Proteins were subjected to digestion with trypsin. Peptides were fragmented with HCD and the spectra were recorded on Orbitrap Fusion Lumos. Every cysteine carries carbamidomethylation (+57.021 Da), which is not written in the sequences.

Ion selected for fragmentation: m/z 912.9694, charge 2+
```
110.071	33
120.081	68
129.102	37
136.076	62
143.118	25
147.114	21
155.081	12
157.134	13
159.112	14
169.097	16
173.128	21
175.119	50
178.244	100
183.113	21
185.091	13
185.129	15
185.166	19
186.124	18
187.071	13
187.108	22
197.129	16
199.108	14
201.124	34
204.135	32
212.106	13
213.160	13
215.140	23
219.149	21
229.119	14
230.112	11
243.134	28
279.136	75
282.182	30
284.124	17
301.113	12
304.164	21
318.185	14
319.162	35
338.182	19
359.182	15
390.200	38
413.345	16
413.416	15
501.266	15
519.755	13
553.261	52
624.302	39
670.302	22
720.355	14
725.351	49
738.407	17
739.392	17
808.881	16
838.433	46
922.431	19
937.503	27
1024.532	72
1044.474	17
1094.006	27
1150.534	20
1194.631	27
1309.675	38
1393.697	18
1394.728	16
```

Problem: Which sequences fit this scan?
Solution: LSVDTDGLSVLTAYADGK
Certainty: 99%
Runners-up: none found

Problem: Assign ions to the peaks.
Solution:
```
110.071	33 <n/a>
120.081	68 <n/a>
129.102	37 <y1-H2O>
136.076	62 <Imm-Y>
143.118	25 <n/a>
147.114	21 <y1>
155.081	12 <n/a>
157.134	13 <n/a>
159.112	14 <n/a>
169.097	16 <n/a>
173.128	21 <a2>
175.119	50 <n/a>
178.244	100 <n/a>
183.113	21 <b2-H2O>
185.091	13 <n/a>
185.129	15 <n/a>
185.166	19 <int VL-CO>
186.124	18 <y2-H2O>
187.071	13 <int AD>
187.108	22 <y2-NH3>
197.129	16 <int LT-H2O>
199.108	14 <n/a>
201.124	34 <b2>
204.135	32 <y2>
212.106	13 <n/a>
213.160	13 <int VL>
215.140	23 <int LT>
219.149	21 <n/a>
229.119	14 <n/a>
230.112	11 <n/a>
243.134	28 <n/a>
279.136	75 <n/a>
282.182	30 <b3-H2O>
284.124	17 <n/a>
301.113	12 <n/a>
304.164	21 <n/a>
318.185	14 <n/a>
319.162	35 <y3>
338.182	19 <n/a>
359.182	15 <n/a>
390.200	38 <y4>
413.345	16 <n/a>
413.416	15 <n/a>
501.266	15 <n/a>
519.755	13 <n/a>
553.261	52 <y5>
624.302	39 <y6>
670.302	22 <b7-H2O>
720.355	14 <n/a>
725.351	49 <y7>
738.407	17 <n/a>
739.392	17 <n/a>
808.881	16 <n/a>
838.433	46 <y8>
922.431	19 <n/a>
937.503	27 <y9>
1024.532	72 <y10>
1044.474	17 <n/a>
1094.006	27 <n/a>
1150.534	20 <n/a>
1194.631	27 <y12>
1309.675	38 <y13>
1393.697	18 <y14-NH3>
1394.728	16 <n/a>
```

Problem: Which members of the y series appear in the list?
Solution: y1, y2, y3, y4, y5, y6, y7, y8, y9, y10, y12 and y13.

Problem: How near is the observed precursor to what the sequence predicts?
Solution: Calculated m/z: 912.9649; error: +4.9 ppm.

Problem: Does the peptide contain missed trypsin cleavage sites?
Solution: None.